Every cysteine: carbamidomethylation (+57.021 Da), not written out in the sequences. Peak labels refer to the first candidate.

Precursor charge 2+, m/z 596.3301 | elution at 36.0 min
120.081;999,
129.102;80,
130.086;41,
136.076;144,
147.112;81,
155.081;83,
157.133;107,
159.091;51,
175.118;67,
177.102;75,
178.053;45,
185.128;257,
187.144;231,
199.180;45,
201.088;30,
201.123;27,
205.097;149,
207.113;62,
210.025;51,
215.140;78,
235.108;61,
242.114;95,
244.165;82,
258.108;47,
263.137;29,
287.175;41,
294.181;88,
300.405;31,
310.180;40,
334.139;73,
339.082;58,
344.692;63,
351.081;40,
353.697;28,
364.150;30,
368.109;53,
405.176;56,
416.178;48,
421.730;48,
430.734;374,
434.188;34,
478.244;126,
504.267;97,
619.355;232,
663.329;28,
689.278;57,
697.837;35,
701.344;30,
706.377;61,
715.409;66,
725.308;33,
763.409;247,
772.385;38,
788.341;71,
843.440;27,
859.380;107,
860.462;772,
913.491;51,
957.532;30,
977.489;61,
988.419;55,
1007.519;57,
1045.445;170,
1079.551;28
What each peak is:
ion	m/z
y1 +R	175.12
y5	619.36
y5++	310.18
y6++ +S	353.70
y7 +G	763.41
y8 +P	860.46
y8++	430.73
y9 +F	1007.52
y9++	504.27
b2 +LA	185.13
y6-H2O++	344.69
y8-NH3	843.44
y8-H2O++	421.73
a2	157.13
int. PG	155.08
int. YA-CO	207.11
int. YA	235.11
int. PGS	242.11
immonium F	120.08
immonium Y	136.08
Sequences that fit:
* LAFPGSPIYAR (firm, 99%)
Modified residues: none
Formula: C57H86N14O14
Calculated mass: 1190.6448 Da
Mass error: +0.7 ppm
Matched intensity: 58%
Cleavages seen: 6 of 10
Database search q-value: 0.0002

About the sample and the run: The material is from Arabidopsis thaliana. Sample conditions: strain: Col-0; genotype: wild type; material: thylakoid stroma lamellae fraction. For digestion, trypsin was used. Fragmentation was carried out by HCD, with Q Exactive as the instrument.